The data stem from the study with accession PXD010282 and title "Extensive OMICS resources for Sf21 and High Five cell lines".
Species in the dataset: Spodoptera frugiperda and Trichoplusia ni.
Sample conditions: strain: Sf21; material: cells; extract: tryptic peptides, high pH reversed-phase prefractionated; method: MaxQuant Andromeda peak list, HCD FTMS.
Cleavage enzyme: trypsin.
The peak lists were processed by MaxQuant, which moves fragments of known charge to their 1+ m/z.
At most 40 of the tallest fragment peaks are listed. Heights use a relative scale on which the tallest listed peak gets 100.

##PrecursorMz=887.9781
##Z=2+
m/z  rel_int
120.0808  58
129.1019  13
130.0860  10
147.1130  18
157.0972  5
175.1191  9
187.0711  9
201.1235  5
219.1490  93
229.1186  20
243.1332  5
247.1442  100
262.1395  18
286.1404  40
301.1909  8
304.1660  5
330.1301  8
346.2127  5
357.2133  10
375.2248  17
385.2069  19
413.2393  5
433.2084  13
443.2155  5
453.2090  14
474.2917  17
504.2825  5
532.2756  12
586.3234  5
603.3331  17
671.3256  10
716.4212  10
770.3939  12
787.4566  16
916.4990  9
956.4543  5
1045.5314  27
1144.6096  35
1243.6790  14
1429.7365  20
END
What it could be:
1. VFVGEVVEEALEVLDK: very high, 99%
Molecular formula: C81H131N17O27
Theoretical neutral mass: 1773.9400 Da
Share of listed intensity explained: 88%
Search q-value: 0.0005
Measured neutral mass: 1773.942 Da
Order not shown by the fragments: V1-F2, G4-E5, V7-E8
Annotated peaks:
y1	147.1130
y2	262.1395
y3	375.2248
y4	474.2917
y5	603.3331
y6	716.4212
y7	787.4566
y8	916.4990
y10	1144.6096
y11	1243.6790
y13	1429.7365
b2	247.1442
b3	346.2127
b5	532.2756
y1-H2O	129.1019
y1-NH3	130.0860
y3-H2O	357.2133
a2	219.1490
a5	504.2825
int VG	157.0972
int GE	187.0711
int EV-CO	201.1235
int EV	229.1186
int LE	243.1332
int VGE	286.1404
int FVG	304.1660
int EEA	330.1301
int VGEV	385.2069
int ALEV	413.2393
int FVGE	433.2084
int EEAL	443.2155
imm. F	120.0808